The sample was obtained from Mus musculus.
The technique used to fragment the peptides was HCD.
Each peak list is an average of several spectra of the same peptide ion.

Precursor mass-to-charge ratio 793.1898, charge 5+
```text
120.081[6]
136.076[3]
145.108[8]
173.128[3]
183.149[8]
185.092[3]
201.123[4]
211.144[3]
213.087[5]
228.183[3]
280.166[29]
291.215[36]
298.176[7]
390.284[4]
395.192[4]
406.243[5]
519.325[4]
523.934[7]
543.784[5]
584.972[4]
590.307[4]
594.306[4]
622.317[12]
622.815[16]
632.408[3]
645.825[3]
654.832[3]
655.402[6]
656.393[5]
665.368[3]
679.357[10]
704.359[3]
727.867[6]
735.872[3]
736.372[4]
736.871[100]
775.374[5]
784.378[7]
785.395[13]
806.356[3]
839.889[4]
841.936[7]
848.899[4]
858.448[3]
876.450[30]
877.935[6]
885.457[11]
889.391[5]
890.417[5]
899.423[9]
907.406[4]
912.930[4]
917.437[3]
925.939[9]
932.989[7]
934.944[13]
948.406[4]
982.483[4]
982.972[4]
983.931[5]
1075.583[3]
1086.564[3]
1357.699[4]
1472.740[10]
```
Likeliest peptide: [+144.1021]-AIEREDVETGLDPLSLLATEC[+57.0215]VEK[+144.1021]TS[+79.9663]DSEDK[+144.1021] [75%]; alternatively [+144.1021]-AIEREDVETGLDPLSLLATEC[+57.0215]VEK[+144.1021]T[+79.9663]SDSEDK[+144.1021] [25%]
Taxon: Mus musculus
Marked peaks (best match): 736.871 b12++ | 291.215 y1 | 876.450 b15-H2O++ | 280.166 int(PLS-H2O) | 622.815 b10++ | 934.944 y14-H3PO4++ | 785.395 b13++ | 622.317 y4 | 885.457 b15++ | 1472.740 b12 | 679.357 b11++ | 899.423 y13-H3PO4++ | 183.149 int(PL-CO) | 145.108 whole tag | 841.936 b14++ | 784.378 y11-H3PO4++ | 932.989 b16-H2O++ | 298.176 int(PLS) | 727.867 b12-H2O++ | 406.243 y2 | 543.784 b8++ | 983.931 y14++ | 213.087 int(DP) | 889.391 y12-NH3++ | 201.123 int(LS) | 848.899 y12-H3PO4++ | 590.307 y8-H3PO4++ | 594.306 b9++ | 948.406 y13++ | 1357.699 b11 | 907.406 y7-H3PO4 | 858.448 b6 | 704.359 y10-H3PO4++ | 1086.564 b8 | 211.144 int(PL) | 806.356 y6-H3PO4 | 185.092 int(DP-CO) | 654.832 y9-H3PO4++ | 173.128 int(LS-CO) | 1075.583 b19-H2O++